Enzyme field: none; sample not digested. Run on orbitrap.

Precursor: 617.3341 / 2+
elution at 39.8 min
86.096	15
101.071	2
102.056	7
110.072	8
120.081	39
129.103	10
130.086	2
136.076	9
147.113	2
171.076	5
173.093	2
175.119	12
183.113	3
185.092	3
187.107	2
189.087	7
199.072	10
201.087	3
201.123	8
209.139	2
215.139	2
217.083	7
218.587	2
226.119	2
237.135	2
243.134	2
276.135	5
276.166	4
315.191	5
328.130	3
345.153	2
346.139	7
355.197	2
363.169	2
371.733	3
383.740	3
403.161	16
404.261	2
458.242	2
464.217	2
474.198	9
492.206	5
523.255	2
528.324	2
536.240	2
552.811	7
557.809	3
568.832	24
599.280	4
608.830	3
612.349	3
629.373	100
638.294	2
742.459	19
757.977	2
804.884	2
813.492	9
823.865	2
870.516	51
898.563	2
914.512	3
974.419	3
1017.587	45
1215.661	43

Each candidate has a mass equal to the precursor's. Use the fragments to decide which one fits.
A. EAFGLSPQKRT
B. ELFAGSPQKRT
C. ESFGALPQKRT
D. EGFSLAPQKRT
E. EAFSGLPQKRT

C = ESFGALPQKRT. Matching b and y ions: 7 for A, 7 for B, 13 for C, 7 for D and 10 for E.

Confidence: 0.99
Peak labels:
276.166  y2
404.261  y3
629.373  y5
315.191  y5²⁺
742.459  y6
371.733  y6²⁺
813.492  y7
870.516  y8
1017.587  y9
552.811  y10²⁺
217.083  b2
492.206  b5
557.809  b10²⁺
612.349  y5-NH3
199.072  b2-H2O
346.139  b3-H2O
403.161  b4-H2O
474.198  b5-H2O
102.056  a1
189.087  a2
464.217  a5
608.830  precursor-NH3²⁺
226.119  internal PQ
276.135  internal FGA
363.169  internal SFGA
86.096  immonium L/I
101.071  immonium Q
120.081  immonium F